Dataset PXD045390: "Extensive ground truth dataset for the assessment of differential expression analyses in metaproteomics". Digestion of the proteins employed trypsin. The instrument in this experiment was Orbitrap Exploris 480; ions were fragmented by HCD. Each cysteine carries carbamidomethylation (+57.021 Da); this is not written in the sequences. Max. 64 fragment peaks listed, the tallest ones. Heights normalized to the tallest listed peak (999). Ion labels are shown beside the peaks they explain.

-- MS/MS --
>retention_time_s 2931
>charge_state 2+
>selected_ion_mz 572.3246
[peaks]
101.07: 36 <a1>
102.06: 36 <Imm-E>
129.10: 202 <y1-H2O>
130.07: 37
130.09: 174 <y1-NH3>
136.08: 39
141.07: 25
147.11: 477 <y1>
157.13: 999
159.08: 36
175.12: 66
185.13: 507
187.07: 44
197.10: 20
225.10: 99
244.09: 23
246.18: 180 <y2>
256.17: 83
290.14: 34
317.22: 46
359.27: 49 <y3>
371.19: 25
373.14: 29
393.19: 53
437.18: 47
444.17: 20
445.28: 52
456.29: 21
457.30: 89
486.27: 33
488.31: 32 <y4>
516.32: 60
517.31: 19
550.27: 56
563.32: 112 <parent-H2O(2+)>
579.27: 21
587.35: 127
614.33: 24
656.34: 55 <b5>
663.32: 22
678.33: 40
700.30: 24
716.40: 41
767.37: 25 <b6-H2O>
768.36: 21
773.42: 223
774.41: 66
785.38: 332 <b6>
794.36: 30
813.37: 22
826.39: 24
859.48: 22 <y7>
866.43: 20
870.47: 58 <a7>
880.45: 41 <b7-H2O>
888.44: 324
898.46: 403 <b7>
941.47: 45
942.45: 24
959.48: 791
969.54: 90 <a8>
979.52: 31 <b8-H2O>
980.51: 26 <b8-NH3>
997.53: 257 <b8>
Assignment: QREIEELVK
Conf.: 99%
Monoisotopic mass: 1142.6295 Da; Share of listed intensity explained: 37%; Observed mass: 1142.635 Da
Further peaks fit a co-eluting peptide: AIADGEAAQGIK (2+), giving b2 185.13 | b3 256.17 | y3 317.22 | b4 371.19 | y4 445.28 | y5 516.32 | y6 587.35 | y7 716.40 | y8 773.42 | y9 888.44 | y10 959.48